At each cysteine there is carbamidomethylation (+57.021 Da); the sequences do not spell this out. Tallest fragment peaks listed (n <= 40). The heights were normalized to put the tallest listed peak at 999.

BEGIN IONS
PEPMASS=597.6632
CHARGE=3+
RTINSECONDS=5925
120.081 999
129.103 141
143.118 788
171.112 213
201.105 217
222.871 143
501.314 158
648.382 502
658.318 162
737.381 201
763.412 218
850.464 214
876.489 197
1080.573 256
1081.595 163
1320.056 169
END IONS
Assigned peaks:
imm(F)	120.081
y1-H2O+	129.103
a2+	143.118
b2+	171.112
b7+	658.318
y6+	737.381
y7+	850.464
Candidate: GLPMSATVALLADEFKK
Reliability: 0.90
Formula: C81H135N19O24S | Calculated monoisotopic mass: 1789.9648 Da | Mass error: +1.7 ppm | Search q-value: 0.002 | Source protein: NTF2 domain-containing protein (A0A3Q7H2F5) | Protein positions: 525-541 | Organism: Solanum lycopersicum | Stretches of unproven order: G1-L2, P3-T7, V8-L10, A12-K17

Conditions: The material is from Solanum lycopersicum. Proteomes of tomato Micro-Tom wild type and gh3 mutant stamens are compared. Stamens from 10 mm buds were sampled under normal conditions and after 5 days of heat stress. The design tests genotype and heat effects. Stamens ground, lysed in SDT buffer, FASP tryptic digestion, nano-UPLC coupled to Q Exactive Plus orbitrap mass spectrometer. Experimental condition: strain: Micro-Tom; material: stamens from 10 mm floral buds. Proteins were proteolysed with trypsin.